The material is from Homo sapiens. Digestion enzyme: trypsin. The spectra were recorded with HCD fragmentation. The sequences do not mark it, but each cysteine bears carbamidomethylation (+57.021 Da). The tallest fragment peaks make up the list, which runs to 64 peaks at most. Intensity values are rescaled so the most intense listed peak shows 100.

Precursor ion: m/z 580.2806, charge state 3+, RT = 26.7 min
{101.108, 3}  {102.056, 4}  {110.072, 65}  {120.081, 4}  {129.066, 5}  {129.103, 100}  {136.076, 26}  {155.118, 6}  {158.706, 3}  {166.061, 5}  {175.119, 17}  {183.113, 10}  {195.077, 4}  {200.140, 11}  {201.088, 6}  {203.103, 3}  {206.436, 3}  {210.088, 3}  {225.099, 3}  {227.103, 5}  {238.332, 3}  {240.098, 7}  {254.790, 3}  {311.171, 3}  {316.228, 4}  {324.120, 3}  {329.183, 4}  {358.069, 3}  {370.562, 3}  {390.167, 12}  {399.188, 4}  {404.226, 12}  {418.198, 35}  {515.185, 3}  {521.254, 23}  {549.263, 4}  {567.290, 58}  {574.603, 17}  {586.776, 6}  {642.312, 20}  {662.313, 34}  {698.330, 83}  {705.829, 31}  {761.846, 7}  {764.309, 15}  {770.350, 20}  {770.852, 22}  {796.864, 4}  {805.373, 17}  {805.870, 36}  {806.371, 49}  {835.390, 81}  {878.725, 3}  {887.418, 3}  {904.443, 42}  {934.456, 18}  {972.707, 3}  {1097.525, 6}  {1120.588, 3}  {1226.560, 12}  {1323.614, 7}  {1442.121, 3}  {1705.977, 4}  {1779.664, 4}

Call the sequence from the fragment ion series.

Converting the precursor at m/z 580.2806 (3+) to neutral mass gives 1737.820 Da.

y series read C-terminus first; origin at water plus a proton (19.018):
y1 175.119: +156.101 = R
y3 404.226: +229.107 = a gap that may be Q + T (this step gives no order)
y4 567.290: +163.064 = Y
y5 698.330: +131.040 = M
y6 835.390: +137.060 = H
y7 934.456: +99.066 = V
y8 1097.525: +163.069 = Y
y9 1226.560: +129.035 = E
y10 1323.614: +97.054 = P
From: last y ion; to: whole peptide (MH+); difference: 415.21 = residues not identified by this step

b series, read from the N-terminus, beginning at a proton (1.007):
b2 200.140: +199.133 = a gap that may be A + K (this step gives no order)
b3 329.183: +129.043 = E
b(n) 642.312: +313.129 = residues not identified by this step
b(n) 805.373: +163.061 = Y
b(n) 904.443: +99.070 = V

b 329.183 plus y 1323.614 differs from the neutral mass plus two protons by 87.04 = S

Partial sequence: [199.133 Da]ESPEYVHMY[229.107 Da]R.

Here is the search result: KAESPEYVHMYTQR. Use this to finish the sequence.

The gap of 199.133 is KA, calculated 199.132.
The gap of 229.107 is TQ, calculated 229.106.
Peptide mass: 1737.814 Da (calculated).

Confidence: firm, 99%
Identified fragments:
101.11: a1
102.06: immonium E
110.07: immonium H
136.08: immonium Y
175.12: y1
183.11: b2-NH3
200.14: b2
201.09: internal AE
227.10: internal PE
311.17: b3-H2O
329.18: b3
390.17: internal PEY
399.19: b4-NH3
404.23: y3
418.20: y6^2+
521.25: b9^2+
549.26: y8^2+
567.29: y4
574.60: p-NH3^3+
586.78: b10^2+
642.31: b6
662.31: y10^2+
698.33: y5
705.83: y11^2+
770.35: y12^2+
770.85: y12^2+ 13C
796.86: y13-H2O^2+
805.37: b7
805.87: y13^2+
806.37: y13^2+ 13C
835.39: y6
887.42: b8-NH3
904.44: b8
934.46: y7
1097.53: y8
1226.56: y9
1323.61: y10